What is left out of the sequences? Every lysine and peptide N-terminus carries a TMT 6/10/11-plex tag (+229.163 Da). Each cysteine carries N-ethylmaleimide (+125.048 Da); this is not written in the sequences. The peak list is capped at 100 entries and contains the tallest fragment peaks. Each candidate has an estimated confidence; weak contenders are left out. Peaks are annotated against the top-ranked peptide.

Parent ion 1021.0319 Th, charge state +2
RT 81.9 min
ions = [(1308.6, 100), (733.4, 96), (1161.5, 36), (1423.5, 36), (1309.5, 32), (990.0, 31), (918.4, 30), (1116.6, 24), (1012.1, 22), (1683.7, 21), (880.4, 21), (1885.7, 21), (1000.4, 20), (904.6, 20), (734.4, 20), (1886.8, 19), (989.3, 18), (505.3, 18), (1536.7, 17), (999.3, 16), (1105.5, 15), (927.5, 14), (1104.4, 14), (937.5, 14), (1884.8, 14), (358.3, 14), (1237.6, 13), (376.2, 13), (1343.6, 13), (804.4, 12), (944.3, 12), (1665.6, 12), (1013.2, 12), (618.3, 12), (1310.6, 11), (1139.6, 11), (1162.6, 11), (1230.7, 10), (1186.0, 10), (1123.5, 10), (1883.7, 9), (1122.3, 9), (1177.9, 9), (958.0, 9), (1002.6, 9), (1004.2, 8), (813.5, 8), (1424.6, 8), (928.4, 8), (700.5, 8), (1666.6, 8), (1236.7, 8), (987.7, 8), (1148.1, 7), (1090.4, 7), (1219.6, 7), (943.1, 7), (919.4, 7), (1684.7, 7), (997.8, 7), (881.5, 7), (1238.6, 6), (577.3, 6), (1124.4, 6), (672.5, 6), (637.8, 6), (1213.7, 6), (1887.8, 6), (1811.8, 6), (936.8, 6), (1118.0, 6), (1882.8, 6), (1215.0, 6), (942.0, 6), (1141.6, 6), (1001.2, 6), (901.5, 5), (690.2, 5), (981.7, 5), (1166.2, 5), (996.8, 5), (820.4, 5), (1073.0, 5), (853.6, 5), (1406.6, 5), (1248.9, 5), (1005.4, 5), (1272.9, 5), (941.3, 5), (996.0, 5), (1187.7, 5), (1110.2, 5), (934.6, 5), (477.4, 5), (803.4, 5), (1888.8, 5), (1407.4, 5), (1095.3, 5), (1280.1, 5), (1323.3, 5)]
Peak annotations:
| m/z | ion |
|---|---|
| 376.2 | y1 |
| 804.4 | y4 |
| 918.4 | y5 |
| 1104.4 | y7 |
| 1161.5 | y8 |
| 1308.6 | y9 |
| 1423.5 | y10 |
| 1683.7 | y12 |
| 618.3 | b3 |
| 880.4 | b5 |
| 937.5 | b6 |
| 1123.5 | b8 |
| 1237.6 | b9 |
| 1665.6 | b12 |
| 901.5 | y5-NH3 |
| 1000.4 | y6-NH3 |
| 1406.6 | y10-NH3 |
| 1105.5 | b8-H2O |
| 1219.6 | b9-H2O |
| 477.4 | a2 |
| 358.3 | b1 or y1-H2O |
| 505.3 | y2 or b2 |
| 733.4 | y3 or b4 |
| 1536.7 | y11 or b11 |
| 1012.1 | p-H2O++ |
| 881.5 | b5 isotope |
| 1124.4 | b8 isotope |
| 1162.6 | y8 isotope |
| 1238.6 | b9 isotope |
| 1309.5 | y9 isotope |
| 1424.6 | y10 isotope |
| 1666.6 | b12 isotope |
| 1684.7 | y12 isotope |
Best match: QFLDFGSVNACEK
Match confidence: 99%
Formula: C86[13C]8H143N19[15N]2O27S
Matched intensity: 53%
Source protein: [Pyruvate dehydrogenase (acetyl-transferring)] kinase isozyme 1, mitochondrial (Pdk1, Q8BFP9)
Species: Mus musculus

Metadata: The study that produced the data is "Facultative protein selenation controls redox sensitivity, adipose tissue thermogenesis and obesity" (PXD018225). Species of origin: Mus musculus. Peptides were generated by digestion with trypsin. The measurements used LTQ Orbitrap Velos as the mass spectrometer and CID for fragmentation. Fragment tolerance: 0.5 m/z.